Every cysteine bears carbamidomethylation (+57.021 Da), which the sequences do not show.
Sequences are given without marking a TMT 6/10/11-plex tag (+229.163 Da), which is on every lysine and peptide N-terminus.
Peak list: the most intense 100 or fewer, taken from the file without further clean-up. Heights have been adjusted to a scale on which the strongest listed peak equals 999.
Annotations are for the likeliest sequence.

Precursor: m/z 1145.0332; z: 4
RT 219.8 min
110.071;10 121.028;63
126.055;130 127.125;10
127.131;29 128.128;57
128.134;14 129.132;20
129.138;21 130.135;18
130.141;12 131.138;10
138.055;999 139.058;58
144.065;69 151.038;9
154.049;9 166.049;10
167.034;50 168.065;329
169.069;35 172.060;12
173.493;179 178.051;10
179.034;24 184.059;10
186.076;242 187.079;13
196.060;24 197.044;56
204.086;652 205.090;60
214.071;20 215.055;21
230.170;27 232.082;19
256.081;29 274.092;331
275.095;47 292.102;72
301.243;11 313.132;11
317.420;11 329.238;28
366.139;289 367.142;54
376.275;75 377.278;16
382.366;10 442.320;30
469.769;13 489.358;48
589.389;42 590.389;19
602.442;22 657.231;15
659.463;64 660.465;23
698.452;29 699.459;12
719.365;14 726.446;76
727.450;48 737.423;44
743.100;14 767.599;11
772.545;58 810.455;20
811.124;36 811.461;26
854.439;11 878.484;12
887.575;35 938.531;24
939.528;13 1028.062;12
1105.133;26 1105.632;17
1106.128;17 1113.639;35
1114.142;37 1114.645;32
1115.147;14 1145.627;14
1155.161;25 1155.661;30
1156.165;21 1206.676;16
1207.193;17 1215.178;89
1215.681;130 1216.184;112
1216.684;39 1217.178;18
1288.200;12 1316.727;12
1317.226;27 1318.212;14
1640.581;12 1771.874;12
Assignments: Imm-H at 110.071, reporter ion at 127.125, reporter ion at 127.131, reporter ion at 128.128, reporter ion at 128.134, reporter ion at 129.132, reporter ion at 129.138, reporter ion at 130.135, reporter ion at 130.141, reporter ion at 131.138, HexNAc fragment at 138.055, HexNAc fragment M+1 at 139.058, HexNAc fragment at 144.065, HexNAc-2H2O at 168.065, HexNAc-2H2O M+1 at 169.069, HexNAc-H2O at 186.076, HexNAc-H2O M+1 at 187.079, HexNAc at 204.086, HexNAc M+1 at 205.090, whole tag at 230.170, NeuAc-H2O at 274.092, NeuAc-H2O M+1 at 275.095, NeuAc at 292.102, a1 at 301.243, b1 at 329.238, HexHexNAc at 366.139, HexHexNAc M+1 at 367.142, y1 at 376.275, y1 M+1 at 377.278, b2 at 442.320, b6++ at 469.769, y2 at 489.358, b3 at 589.389, b3 M+1 at 590.389, y3 at 602.442, HexHexNAcNeuAc at 657.231, y4 at 659.463, y4 M+1 at 660.465, a4 at 698.452, a4 M+1 at 699.459, b11-NH3++ at 719.365, b4 at 726.446, b4 M+1 at 727.450, y5 at 772.545, y13-H2O++ at 810.455, y6 at 887.575, b6 at 938.531, b6 M+1 at 939.528, Y0++ at 1113.639, Y0++ M+1 at 1114.142, Y0++ M+2 at 1114.645, Y0++ M+3 at 1115.147, Y1++ at 1215.178, Y1++ M+1 at 1215.681, Y1++ M+2 at 1216.184, Y1++ M+3 at 1216.684, Y1+Fuc++ at 1288.200, Y2++ at 1316.727, Y2++ M+1 at 1317.226
Top candidate: VIFHPDN(HexNAc4Hex5Fuc1NeuAc2)STVDIGLIK, 0.90
PTMs: an N-glycan of composition HexNAc4Hex5Fuc1NeuAc2 on N7 | Chemical formula: C187[13C]8H316N28[15N]2O93 | Precursor mass error: -2.0 ppm | Neutral mass: 4576.104 Da | Order not shown by the fragments: P5-D6, N7-V10

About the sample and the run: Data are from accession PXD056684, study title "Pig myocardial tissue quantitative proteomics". Organism of origin: Sus scrofa domesticus. Conditions of this sample: strain: Large White; material: myocardial tissue. The proteins underwent trypsin digestion. Acquired on Orbitrap Fusion with HCD.